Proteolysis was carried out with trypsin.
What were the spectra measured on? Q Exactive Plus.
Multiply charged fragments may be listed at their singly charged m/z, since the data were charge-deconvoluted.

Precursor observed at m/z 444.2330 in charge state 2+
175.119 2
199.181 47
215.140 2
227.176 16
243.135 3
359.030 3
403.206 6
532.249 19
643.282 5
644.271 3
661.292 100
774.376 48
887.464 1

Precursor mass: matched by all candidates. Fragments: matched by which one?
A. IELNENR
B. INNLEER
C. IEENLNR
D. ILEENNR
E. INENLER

Option D.

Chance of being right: 99%
Fragment ions: 175.119 y1, 199.181 a2, 215.140 internal LE-CO, 227.176 b2, 243.135 internal LE, 403.206 y3, 532.249 y4, 643.282 y5-H2O, 644.271 y5-NH3, 661.292 y5, 774.376 y6, 887.464 prec